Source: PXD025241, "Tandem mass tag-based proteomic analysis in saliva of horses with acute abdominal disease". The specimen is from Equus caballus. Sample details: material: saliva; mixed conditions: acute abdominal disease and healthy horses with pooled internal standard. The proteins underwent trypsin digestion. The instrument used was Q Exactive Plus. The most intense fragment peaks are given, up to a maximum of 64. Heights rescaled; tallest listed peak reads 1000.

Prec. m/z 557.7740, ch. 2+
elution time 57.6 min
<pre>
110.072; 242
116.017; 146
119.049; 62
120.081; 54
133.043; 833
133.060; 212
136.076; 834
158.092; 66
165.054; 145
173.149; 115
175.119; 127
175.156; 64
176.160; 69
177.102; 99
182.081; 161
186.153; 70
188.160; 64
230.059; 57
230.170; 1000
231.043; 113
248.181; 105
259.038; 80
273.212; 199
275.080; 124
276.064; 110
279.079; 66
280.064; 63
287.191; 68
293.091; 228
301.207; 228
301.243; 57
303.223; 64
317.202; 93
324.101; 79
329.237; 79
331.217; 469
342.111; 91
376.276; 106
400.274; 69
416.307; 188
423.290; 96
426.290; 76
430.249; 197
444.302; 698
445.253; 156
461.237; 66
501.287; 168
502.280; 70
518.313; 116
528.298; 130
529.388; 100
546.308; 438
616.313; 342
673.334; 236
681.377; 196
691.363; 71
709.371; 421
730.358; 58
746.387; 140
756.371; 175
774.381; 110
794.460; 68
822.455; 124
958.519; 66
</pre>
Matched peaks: 133.06: y1 +N | 293.09: y2 +C[Carbamidomethyl] | 317.20: b1 +[TMT6plex]-S | 546.31: b3 +QT | 709.37: b4 +Y | 822.46: b5 +I | 275.08: y2-H2O | 276.06: y2-NH3 | 528.30: b3-H2O | 691.36: b4-H2O | 518.31: a3 | 681.38: a4 | 794.46: a5 | 133.04: immonium C(cam) | 136.08: immonium Y | 230.17: intact tag
Best hit: [TMT6plex]-SQTYIC[Carbamidomethyl]N
Match confidence: confident, 99%
Chemical formula: C44[13C]4H76N11[15N]O16S
Matched intensity: 44%
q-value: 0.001
Neutral mass: 1113.533 Da
Specificity: one end was not made by the enzyme